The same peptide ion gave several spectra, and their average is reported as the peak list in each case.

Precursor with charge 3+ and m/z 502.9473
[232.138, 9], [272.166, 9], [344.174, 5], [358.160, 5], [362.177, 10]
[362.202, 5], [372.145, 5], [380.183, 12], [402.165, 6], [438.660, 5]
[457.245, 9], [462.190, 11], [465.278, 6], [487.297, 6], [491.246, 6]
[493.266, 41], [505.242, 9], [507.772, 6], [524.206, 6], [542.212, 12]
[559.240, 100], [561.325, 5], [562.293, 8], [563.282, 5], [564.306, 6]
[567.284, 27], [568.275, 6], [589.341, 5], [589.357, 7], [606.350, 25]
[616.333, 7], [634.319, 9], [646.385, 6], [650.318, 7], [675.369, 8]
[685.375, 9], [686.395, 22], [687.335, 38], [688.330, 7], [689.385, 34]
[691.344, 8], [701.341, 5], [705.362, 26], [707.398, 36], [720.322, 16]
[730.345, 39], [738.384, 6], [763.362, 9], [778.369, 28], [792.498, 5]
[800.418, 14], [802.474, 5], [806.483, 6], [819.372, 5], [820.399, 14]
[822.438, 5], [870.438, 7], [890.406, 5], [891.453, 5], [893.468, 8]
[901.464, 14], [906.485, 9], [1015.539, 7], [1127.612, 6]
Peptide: HLEILTIKPDDGR (almost certain, 99%)
Monoisotopic mass: 1505.8202 Da
Residues the ladder does not order: L2-E3, G12-R13
Fragment matches:
- 559.240: y5
- 493.266: b4
- 687.335: y6
- 707.398: b6
- 689.385: b6-H2O
- 606.350: b5
- 901.464: y8
- 800.418: y7
- 542.212: y5-NH3
- 380.183: b3
- 462.190: y4
- 362.177: b3-H2O
- 685.375: y12(2+)
- 232.138: y2
- 688.330: y6+i
- 465.278: a4
- 564.306: y10(2+)
- 1127.612: y10
- 507.772: y9(2+)
- 802.474: b7-H2O
- 344.174: y6(2+)

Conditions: The material is from Zea mays. The fragmentation method was CID.